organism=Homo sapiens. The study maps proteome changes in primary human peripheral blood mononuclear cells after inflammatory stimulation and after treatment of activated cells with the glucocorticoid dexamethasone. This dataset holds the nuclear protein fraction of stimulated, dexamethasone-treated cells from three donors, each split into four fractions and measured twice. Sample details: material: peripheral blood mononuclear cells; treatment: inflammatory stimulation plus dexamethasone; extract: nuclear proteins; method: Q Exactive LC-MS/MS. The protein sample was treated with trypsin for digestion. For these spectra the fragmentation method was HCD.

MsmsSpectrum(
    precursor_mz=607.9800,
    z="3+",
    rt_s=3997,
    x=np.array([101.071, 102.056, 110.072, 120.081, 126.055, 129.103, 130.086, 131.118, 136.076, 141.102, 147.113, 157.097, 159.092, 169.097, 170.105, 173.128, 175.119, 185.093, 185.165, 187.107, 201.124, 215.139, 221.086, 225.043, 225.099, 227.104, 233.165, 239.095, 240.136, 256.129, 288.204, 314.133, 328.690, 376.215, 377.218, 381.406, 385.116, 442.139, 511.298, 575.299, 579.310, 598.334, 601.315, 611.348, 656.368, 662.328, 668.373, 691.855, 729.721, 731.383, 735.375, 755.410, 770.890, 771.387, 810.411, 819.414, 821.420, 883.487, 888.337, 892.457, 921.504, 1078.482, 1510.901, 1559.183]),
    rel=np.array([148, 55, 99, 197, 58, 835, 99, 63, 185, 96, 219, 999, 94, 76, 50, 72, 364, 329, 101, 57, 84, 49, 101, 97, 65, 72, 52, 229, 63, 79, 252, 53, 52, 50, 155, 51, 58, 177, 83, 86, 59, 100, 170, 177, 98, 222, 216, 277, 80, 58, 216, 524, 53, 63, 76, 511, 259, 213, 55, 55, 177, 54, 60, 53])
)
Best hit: SPPASPESWKSGPPELR
Estimated probability: 90%
Mods: none | Elemental formula: C81H124N22O26 | Precursor mass error: +6.8 ppm | Bonds covered: 10 of 16 | Protein: Chromosome alignment-maintaining phosphoprotein 1 (CHAMP1, Q96JM3) | Protein's organism: Homo sapiens | Precursor neutral mass: 1820.918 Da | Residues whose order the peaks leave open: S1-P2, P6-W9, P13-E15
Peak assignments: 102.056 [immonium E]; 141.102 [internal PA-28]; 157.097 [a2]; 159.092 [immonium W]; 169.097 [internal PA]; 175.119 [y1]; 185.093 [b2]; 227.104 [internal PE]; 256.129 [internal PAS]; 288.204 [y2]; 314.133 [internal SPE]; 611.348 [y5]; 668.373 [y6]; 691.855 [y12(2+)]; 735.375 [y13(2+)]; 755.410 [y7]; 770.890 [y14(2+)]; 771.387 [y14(2+) M+1]; 810.411 [y15-18(2+)]; 819.414 [y15(2+)]; 883.487 [y8]